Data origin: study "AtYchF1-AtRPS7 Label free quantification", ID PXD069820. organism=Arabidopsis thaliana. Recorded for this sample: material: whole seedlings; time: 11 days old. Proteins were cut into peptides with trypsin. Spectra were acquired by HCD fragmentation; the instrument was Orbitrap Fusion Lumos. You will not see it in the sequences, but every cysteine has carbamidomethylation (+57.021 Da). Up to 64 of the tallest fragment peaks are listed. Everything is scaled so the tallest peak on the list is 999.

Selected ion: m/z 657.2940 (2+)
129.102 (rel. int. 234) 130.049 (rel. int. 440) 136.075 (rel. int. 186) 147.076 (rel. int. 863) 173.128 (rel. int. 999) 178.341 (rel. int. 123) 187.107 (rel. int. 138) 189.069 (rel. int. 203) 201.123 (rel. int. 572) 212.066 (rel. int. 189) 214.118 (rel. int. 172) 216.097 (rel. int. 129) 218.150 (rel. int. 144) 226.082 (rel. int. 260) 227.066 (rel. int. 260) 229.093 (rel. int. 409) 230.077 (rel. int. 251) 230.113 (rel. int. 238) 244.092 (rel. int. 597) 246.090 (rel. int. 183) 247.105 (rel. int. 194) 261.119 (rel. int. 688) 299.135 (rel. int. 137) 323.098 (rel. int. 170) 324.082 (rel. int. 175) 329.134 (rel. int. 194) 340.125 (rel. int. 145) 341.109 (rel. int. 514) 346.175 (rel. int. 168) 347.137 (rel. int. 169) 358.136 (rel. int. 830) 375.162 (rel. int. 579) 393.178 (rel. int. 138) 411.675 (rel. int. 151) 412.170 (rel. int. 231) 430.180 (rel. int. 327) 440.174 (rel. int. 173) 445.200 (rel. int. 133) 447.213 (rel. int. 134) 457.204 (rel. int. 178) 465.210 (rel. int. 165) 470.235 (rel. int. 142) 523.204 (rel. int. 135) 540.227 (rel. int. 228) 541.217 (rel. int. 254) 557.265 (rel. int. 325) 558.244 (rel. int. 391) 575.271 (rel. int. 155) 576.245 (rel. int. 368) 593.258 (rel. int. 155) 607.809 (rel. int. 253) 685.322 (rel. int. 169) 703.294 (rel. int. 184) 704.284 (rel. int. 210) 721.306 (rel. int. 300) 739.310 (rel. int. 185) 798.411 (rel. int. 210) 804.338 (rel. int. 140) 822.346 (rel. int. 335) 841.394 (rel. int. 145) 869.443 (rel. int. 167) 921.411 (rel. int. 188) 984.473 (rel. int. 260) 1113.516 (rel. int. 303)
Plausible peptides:
1. MGGTTQYTVNNQ 99%
Modifications: none
Chemical formula: C53H84N16O21S
Precursor mass error: +1.3 ppm
Backbone bonds with an ion: 8 of 11
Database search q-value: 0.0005
Specificity: one end was not made by the enzyme
Annotation: y1-NH3 (130.049); immonium Y (136.075); y1 (147.076); internal TV-CO (173.128); b2 (189.069); internal TV (201.123); internal VN (214.118); internal GGT (216.097); internal NN (229.093); internal TQ (230.113); y2-NH3 (244.092); b3 (246.090); y2 (261.119); b4 (347.137); y3-NH3 (358.136); y3 (375.162); internal TQY (393.178); b5-H2O (430.180); y4-NH3 (457.204); y5-H2O (557.265); y5 (575.271); b6 (576.245); b7 (739.310); b8-H2O (822.346); b9-H2O (921.411)